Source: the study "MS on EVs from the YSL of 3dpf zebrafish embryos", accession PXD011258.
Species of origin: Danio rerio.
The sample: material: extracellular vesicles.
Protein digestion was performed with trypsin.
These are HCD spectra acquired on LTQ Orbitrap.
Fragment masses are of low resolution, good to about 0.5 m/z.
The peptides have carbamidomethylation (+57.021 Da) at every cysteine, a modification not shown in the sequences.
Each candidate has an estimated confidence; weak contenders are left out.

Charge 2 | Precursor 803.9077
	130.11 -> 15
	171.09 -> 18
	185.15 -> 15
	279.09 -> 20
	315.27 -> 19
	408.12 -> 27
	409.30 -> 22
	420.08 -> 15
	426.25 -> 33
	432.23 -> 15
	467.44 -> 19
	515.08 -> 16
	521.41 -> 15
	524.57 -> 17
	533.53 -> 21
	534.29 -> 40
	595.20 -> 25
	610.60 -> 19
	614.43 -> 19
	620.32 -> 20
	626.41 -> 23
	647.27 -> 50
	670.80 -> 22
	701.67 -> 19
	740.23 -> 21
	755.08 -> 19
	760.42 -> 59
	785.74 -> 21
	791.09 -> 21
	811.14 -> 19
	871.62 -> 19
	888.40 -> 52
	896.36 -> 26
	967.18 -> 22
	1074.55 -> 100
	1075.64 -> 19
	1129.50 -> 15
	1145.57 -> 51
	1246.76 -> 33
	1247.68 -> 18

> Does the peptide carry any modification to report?
No modification to report.

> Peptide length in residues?
15 amino acid residues.

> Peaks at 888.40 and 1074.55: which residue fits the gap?
The step is 186.15; tryptophan (W) has residue mass 186.08 and matches it.

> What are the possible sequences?
#1 ESGSTAWQLINSSVK, firm

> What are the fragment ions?
130.11 (y1-NH3) | 420.08 (y4) | 515.08 (b6-H2O) | 534.29 (y5) | 647.27 (y6) | 760.42 (y7) | 888.40 (y8) | 1074.55 (y9) | 1075.64 (y9 iso1) | 1145.57 (y10) | 1246.76 (y11) | 1247.68 (y11 iso1)

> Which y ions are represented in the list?
y4, y5, y6, y7, y8, y9, y10 and y11.

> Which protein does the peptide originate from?
Titin isoform X1 (ttn.1, A0AC58GHJ4), residues 23124 to 23138.

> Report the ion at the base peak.
Assignment for m/z 1074.55: y9, i.e. the last 9 residues (WQLINSSVK), charge 1+.

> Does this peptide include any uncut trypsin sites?
Zero.